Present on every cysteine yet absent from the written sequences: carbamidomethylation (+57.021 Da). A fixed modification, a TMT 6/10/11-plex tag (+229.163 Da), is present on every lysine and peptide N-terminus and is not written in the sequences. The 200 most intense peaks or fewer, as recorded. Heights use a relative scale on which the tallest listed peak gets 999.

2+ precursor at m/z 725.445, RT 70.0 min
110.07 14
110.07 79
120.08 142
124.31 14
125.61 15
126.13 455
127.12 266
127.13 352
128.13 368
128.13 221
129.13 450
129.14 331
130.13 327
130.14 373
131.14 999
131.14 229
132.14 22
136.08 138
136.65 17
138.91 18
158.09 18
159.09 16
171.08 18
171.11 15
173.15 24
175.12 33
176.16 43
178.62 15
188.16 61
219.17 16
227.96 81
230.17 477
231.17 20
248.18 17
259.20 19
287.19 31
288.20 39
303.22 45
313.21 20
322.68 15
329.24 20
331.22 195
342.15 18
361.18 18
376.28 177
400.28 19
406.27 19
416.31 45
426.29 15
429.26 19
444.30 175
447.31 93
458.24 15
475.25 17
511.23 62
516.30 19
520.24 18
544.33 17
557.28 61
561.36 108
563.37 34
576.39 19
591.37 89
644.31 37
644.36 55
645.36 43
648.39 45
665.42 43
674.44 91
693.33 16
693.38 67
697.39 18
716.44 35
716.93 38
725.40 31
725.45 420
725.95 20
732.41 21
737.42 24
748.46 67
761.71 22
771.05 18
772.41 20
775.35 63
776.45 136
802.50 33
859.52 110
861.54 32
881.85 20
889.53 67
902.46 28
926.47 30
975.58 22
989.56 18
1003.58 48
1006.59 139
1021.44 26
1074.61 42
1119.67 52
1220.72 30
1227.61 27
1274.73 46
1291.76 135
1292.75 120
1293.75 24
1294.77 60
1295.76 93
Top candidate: TLFGQLNAK 0.99
Formula: C61[13C]8H114N14[15N]2O17 | Calculated monoisotopic mass: 1448.8757 Da | Order not shown by the fragments: none
Annotation: {"131.14": "tag reporter", "230.17": "cleaved tag", "126.13": "tag reporter", "129.13": "tag reporter", "725.45": "prec(2+)", "130.14": "tag reporter", "128.13": "tag reporter", "127.13": "tag reporter", "129.14": "tag reporter", "130.13": "tag reporter", "127.12": "tag reporter", "131.14": "tag reporter", "128.13": "tag reporter", "331.22": "b(1)", "376.28": "y(1)", "444.30": "b(2)", "120.08": "immonium F", "1006.59": "y(7)", "776.45": "b(5)", "859.52": "y(6)", "561.36": "y(3)", "447.31": "y(2)", "674.44": "y(4)", "591.37": "b(3)", "748.46": "a(5)", "889.53": "b(6)", "1119.67": "y(8)", "1003.58": "b(7)", "648.39": "b(4)", "416.31": "a(2)", "303.22": "a(1)", "1074.61": "b(8)", "716.93": "prec-NH3(2+)", "716.44": "prec-H2O(2+)", "563.37": "a(3)", "802.50": "y(5)", "861.54": "a(6)", "132.14": "tag reporter+i", "975.58": "a(7)", "231.17": "cleaved tag+i", "725.95": "prec(2+)+i", "989.56": "y(7)-NH3", "544.33": "y(3)-NH3", "426.29": "b(2)-H2O"}

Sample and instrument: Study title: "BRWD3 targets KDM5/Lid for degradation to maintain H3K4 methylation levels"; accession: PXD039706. The biological source of the sample is Drosophila melanogaster. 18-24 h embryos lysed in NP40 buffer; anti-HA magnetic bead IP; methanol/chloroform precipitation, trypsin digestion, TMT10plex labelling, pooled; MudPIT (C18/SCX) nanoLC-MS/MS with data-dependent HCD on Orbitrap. Experimental condition: material: embryos; time: 18-24 h after egg laying; extract: anti-HA immunoprecipitation; mixed conditions: BRWD3-HA IP and Oregon-R control IP, 3 replicates each. The digest was prepared with trypsin. Acquired on Orbitrap Fusion with HCD.